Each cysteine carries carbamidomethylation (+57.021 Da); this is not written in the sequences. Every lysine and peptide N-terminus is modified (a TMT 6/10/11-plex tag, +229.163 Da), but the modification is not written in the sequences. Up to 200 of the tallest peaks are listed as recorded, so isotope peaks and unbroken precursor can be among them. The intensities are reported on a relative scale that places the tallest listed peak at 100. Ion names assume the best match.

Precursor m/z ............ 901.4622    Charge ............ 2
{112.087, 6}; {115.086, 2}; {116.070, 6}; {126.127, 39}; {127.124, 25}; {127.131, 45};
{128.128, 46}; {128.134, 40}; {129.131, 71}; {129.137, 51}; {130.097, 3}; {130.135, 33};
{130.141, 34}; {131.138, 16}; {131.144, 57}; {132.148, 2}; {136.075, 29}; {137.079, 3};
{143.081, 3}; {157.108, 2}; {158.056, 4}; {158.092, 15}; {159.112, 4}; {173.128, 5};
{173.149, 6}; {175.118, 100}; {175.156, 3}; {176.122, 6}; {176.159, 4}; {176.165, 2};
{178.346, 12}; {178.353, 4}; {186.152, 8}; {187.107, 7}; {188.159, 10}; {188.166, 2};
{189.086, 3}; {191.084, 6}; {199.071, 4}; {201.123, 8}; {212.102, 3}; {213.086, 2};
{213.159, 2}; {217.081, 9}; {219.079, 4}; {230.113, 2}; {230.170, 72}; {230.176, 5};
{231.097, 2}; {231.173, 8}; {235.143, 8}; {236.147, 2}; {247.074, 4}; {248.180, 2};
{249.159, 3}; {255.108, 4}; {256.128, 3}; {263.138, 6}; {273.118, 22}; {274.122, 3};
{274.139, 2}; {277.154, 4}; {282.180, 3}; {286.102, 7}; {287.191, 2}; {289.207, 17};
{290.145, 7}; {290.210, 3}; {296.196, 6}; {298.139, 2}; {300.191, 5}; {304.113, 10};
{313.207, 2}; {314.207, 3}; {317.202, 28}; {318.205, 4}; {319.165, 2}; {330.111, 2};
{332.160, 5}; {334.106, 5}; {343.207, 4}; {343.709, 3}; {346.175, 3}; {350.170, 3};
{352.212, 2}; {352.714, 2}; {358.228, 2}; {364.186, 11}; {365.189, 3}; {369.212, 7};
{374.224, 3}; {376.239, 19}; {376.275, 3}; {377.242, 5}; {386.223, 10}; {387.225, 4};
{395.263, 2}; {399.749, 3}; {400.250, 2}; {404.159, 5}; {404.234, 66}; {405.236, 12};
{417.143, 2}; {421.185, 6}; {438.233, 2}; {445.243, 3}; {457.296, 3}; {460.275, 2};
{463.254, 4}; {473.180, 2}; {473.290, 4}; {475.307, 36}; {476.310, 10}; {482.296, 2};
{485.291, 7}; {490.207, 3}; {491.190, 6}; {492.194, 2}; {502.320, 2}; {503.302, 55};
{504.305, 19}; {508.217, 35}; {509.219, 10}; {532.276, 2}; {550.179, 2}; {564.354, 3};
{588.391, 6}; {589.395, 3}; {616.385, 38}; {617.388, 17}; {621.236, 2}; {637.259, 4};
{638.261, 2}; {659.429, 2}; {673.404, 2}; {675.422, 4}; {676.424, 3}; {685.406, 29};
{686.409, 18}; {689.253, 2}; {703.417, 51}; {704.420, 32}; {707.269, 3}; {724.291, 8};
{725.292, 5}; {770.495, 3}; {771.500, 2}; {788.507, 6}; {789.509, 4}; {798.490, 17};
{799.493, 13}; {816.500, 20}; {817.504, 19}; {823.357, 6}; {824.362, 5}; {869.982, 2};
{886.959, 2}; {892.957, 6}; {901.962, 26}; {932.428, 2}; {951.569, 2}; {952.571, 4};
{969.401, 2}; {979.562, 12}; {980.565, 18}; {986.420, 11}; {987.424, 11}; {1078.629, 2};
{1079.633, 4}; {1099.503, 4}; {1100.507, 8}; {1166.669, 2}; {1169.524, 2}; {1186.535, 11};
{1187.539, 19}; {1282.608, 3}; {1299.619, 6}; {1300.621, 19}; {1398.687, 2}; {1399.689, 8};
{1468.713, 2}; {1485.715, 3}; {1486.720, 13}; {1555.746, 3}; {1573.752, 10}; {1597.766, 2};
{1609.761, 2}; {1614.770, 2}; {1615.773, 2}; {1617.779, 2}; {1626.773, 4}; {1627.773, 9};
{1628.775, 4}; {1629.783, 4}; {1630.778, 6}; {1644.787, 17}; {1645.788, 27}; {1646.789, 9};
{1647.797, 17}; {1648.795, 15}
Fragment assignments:
- y1+, 175.118
- intact tag, 230.170
- reporter, 129.131
- b2+, 404.234
- reporter, 131.144
- b3+, 503.302
- reporter, 129.137
- b5+, 703.417
- reporter, 128.128
- reporter, 127.131
- reporter, 128.134
- reporter, 126.127
- b4+, 616.385
- a3+, 475.307
- y4+, 508.217
- reporter, 130.141
- reporter, 130.135
- b5+ M+1, 704.420
- immonium Y, 136.075
- b5-H2O+, 685.406
- b1+, 317.202
- reporter, 127.124
- y2-NH3+, 273.118
- b6+, 816.500
- b6+ M+1, 817.504
- a2+, 376.239
- b3+ M+1, 504.305
- b5-H2O+ M+1, 686.409
- b6-H2O+, 798.490
- b4+ M+1, 617.388
- a1+, 289.207
- reporter, 131.138
- y1-NH3+, 158.092
- b6-H2O+ M+1, 799.493
- b7+, 979.562
- b2+ M+1, 405.236
- y8+, 986.420
- y8+ M+1, 987.424
- y10+, 1186.535
- int. SIY, 364.186
- a3+ M+1, 476.310
- b2-H2O+, 386.223
- int. SES, 304.113
- y4+ M+1, 509.219
- int. SE, 217.081
- int. YV-CO, 235.143
- int. IS, 201.123
- y6+, 724.291
- intact tag M+1, 231.173
- int. SES-H2O, 286.102
- b3-H2O+, 485.291
- int. SV, 187.107
- y2+, 290.145
- y1+ M+1, 176.122
- int. YV, 263.138
- a4+, 588.391
- int. SM-CO, 191.084
- y3+, 421.185
- y7+, 823.357
- immonium R-NH3, 112.087
- int. ISI-H2O, 296.196
- y11+, 1299.619
- y4-NH3+, 491.190
- a6+, 788.507
- y7+ M+1, 824.362
- int. SVI, 300.191
- y6+ M+1, 725.292
- int. IS-CO, 173.128
- y3-NH3+, 404.159
- int. SMD, 334.106
- int. YVS-H2O, 332.160
- a2+ M+1, 377.242
- y5+, 637.259
- a6+ M+1, 789.509
- int. IY, 277.154
- int. SIYV, 463.254
- int. SVIS, 387.225
- a5+, 675.422
- int. SV-CO, 159.112
- int. SM, 219.079
- int. MD, 247.074
- int. SE-H2O, 199.071
- b1+ M+1, 318.205
- y9+, 1099.503
- immonium Y M+1, 137.079
- y6-NH3+, 707.269
- int. SVI-H2O, 282.180
- int. SE-CO, 189.086
- y4-H2O+, 490.207
- int. SIY-H2O, 346.175
- int. YVS, 350.170
- a4+ M+1, 589.395
- y2-NH3+ M+1, 274.122
- int. IY-CO, 249.159
- int. SIY M+1, 365.189
- int. ISI, 314.207
- y13+, 1485.715
- a1+ M+1, 290.210
- y1-H2O+, 157.108
- a7+, 951.569
- reporter M+1, 132.148
- y5+ M+1, 638.261
- b8+, 1078.629
- y8-NH3+, 969.401
- int. YV-CO M+1, 236.147
- y4-NH3+ M+1, 492.194
- y12+, 1398.687
- int. VI, 213.159
Best match: SSVISIYVSESMDR
Assignment confidence: 99%
Modifications: only the fixed ones; Mass error: -1.8 ppm; Share of listed intensity explained: 78%; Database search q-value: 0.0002; Taxon: Homo sapiens

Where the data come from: Species listed for the study: Homo sapiens and Mus musculus. Proteolysis was carried out with trypsin. The peptide ions were fragmented by HCD; the mass spectrometer was LTQ Orbitrap.